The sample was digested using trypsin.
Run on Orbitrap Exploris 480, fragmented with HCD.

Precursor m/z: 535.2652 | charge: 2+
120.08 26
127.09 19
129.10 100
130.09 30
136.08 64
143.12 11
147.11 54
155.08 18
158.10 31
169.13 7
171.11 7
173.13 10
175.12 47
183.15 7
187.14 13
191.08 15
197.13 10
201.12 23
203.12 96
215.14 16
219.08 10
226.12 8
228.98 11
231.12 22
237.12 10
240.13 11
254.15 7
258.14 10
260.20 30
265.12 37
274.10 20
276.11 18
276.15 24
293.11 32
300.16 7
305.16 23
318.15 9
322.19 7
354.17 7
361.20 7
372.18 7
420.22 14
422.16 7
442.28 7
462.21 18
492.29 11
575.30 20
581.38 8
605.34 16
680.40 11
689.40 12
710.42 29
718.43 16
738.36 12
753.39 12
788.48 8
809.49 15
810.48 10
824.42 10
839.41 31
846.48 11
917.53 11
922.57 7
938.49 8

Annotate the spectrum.
276.15	y_2
462.21	y_4
575.30	y_5
738.36	y_6
839.41	y_7
938.49	y_8
231.12	b_2
258.14	y_2-H2O
203.12	a_2
300.16	internal-LGE
136.08	immonium Y

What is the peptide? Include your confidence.
MVTYLGEKE (99%)